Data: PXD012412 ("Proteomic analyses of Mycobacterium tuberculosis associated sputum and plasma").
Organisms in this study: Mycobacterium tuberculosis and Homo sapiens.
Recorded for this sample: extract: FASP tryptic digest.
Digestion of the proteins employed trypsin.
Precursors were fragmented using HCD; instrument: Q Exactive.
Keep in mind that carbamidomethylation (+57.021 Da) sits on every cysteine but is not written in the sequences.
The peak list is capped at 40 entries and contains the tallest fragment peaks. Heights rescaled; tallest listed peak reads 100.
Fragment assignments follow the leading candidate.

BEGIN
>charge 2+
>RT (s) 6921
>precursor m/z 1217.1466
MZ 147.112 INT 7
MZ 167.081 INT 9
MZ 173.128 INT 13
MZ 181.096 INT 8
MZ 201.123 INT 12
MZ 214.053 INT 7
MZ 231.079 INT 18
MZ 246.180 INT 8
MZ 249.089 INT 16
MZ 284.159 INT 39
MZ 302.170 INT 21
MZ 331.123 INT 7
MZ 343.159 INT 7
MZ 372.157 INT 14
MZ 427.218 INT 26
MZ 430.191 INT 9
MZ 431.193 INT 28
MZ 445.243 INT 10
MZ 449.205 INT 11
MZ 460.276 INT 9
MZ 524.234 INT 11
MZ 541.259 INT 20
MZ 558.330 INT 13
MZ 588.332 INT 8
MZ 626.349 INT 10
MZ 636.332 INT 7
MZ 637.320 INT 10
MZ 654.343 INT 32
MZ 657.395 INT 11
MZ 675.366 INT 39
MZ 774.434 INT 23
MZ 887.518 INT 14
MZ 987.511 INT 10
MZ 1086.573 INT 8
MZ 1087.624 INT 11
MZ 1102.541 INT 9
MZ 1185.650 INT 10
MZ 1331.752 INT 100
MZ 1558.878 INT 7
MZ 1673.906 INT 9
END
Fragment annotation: y1 147.112; y2 246.180; y4 460.276; y5 588.332; y6 675.366; y7 774.434; y8 887.518; y10 1087.624; y12 1331.752; y14 1558.878; y15 1673.906; b2 201.123; b3 302.170; b4 449.205; b10 1102.541; b3-H2O 284.159; b4-H2O 431.193; a2 173.128; internal TM(+15.99)-H2O 231.079; internal TM(+15.99) 249.089; internal SQD 331.123; internal LDN 343.159; internal PTLD 427.218; internal VSQD 430.191; internal IPFS 445.243; internal PTLDN 541.259; internal PFSLI 558.330; internal PTLDNI 654.343; internal PFSLIV 657.395
Candidate: SLTM(+15.99)PTLDNIPFSLIVSQDVVK
ID confidence: very high
Close rivals: none
Mods: oxidation on M4 | Chemical formula: C109H181N25O35S | Monoisotopic mass: 2432.2873 Da | Matched intensity: 84% | Bonds covered: 14 of 21 | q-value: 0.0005 | Protein match: BPI fold-containing family B member 1 (BPIFB1, Q8TDL5) | Location: 269-290 | Measured neutral mass: 2432.279 Da | Termini: one end was not made by the enzyme